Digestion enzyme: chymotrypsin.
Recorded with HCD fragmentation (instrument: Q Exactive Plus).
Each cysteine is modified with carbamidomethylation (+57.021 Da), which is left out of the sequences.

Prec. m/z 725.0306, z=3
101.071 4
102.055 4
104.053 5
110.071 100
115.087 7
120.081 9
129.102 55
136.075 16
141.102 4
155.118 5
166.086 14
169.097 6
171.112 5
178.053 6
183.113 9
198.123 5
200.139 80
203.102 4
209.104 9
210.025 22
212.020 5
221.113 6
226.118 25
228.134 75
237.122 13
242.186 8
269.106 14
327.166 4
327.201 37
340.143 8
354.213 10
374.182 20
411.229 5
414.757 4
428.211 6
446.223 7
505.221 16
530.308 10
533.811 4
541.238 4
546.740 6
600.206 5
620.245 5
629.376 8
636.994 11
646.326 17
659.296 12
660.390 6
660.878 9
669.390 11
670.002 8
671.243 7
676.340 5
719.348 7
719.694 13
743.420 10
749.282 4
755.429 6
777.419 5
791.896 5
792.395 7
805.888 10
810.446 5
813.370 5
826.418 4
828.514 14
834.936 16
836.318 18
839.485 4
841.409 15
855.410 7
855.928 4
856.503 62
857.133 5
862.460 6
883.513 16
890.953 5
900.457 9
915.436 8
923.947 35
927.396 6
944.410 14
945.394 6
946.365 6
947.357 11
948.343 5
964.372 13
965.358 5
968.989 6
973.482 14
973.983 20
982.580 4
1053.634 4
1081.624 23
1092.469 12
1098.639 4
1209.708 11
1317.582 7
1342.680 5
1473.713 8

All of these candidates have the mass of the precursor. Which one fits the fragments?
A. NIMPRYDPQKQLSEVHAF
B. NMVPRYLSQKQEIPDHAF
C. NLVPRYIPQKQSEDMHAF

C = NLVPRYIPQKQSEDMHAF. Matched ions (b and y): 7 for A, 5 for B and 25 for C.

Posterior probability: 99%
Identified fragments: Imm-Q (101.071); Imm-E (102.055); Imm-M (104.053); Imm-H (110.071); Imm-F (120.081); Imm-Y (136.075); y1 (166.086); internal PQ-CO (198.123); a2 (200.139); internal HA (209.104); internal PQ (226.118); b2 (228.134); y2 (237.122); internal MH (269.106); b3 (327.201); internal MHA (340.143); internal PQK (354.213); y3 (374.182); y4 (505.221); internal PRYI (530.308); y9 2+ (546.740); y5 (620.245); y11 2+ (659.296); b11-NH3 2+ (660.878); b11 2+ (669.390); parent-NH3 3+ (719.348); b6 (743.420); y6 (749.282); b13 2+ (777.419); b14-NH3 2+ (826.418); b14 2+ (834.936); y7 (836.318); b7-NH3 (839.485); b7 (856.503); b15 2+ (900.457); y15-NH3 2+ (915.436); y15 2+ (923.947); y8-H2O (946.365); y8-NH3 (947.357); y8 (964.372); b16 2+ (968.989); y16 2+ (973.482); y16 2+ iso1 (973.983); b9 (1081.624); y9 (1092.469); b10 (1209.708); y11 (1317.582)